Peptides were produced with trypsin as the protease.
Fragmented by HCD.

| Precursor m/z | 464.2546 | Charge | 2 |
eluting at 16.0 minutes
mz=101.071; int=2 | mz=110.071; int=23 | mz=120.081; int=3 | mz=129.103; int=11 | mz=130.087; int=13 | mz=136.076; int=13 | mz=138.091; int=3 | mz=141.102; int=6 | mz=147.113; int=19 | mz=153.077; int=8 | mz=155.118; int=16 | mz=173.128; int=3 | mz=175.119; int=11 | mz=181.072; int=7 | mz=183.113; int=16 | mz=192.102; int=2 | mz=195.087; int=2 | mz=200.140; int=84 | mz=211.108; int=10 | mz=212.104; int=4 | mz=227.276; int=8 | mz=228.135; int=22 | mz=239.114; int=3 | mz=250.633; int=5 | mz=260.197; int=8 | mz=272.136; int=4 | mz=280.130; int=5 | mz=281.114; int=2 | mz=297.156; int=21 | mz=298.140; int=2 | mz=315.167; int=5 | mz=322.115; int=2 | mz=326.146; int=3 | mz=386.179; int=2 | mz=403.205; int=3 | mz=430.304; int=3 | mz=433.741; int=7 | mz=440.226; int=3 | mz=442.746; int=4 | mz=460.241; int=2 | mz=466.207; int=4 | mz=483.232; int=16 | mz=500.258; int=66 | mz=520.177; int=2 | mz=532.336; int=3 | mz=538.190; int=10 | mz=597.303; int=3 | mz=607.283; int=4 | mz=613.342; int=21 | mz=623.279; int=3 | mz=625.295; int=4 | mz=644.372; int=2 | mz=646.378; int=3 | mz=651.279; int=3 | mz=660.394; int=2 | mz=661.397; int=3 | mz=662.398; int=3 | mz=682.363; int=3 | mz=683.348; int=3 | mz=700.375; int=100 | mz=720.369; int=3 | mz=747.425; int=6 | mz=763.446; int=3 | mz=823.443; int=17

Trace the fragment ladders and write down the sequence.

Taking the precursor at m/z 464.2546 with its charge of 2+, we get a neutral mass of 926.495 Da.

From the C-terminus, the y series, with water plus one proton (19.018) as its origin:
y1 175.119: +156.101 = R
y3 403.205: +228.086 = perhaps M + P, or N + N (order unknown)
y4 500.258: +97.053 = P
y5 613.342: +113.084 = L/I
y6 700.375: +87.033 = S
Final y -> MH+: 227.13 = perhaps A + R, or L/I + N, or Q + V (order unknown)

The b series goes from the N-terminus, and its starting value is a proton (1.007):
b2 228.135: +227.128 = perhaps A + R, or L/I + N, or Q + V (order unknown)
b3 315.167: +87.032 = S

From these steps alone: {227.128}SLP{228.086}R. L is written for L/I.

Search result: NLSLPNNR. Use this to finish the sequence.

The gap of 227.128 is NL, calculated 227.127.
The gap of 228.086 is NN, calculated 228.086.
The whole peptide comes to 926.493 Da, against 926.495 measured.

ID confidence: very strong, 99%
Fragment annotation: y6 = 700.375, a2 = 200.140, y4 = 500.258, b2 = 228.135, b3-H2O = 297.156, y5 = 613.342, y4-NH3 = 483.232, y1 = 175.119, b2-NH3 = 211.108, y4(2+) = 250.633, b3 = 315.167, y2-NH3 = 272.136, internal-PN = 212.104, y6-NH3 = 683.348, internal-PNN = 326.146, y6-H2O = 682.363, y3 = 403.205, b3-NH3 = 298.140, y3-NH3 = 386.179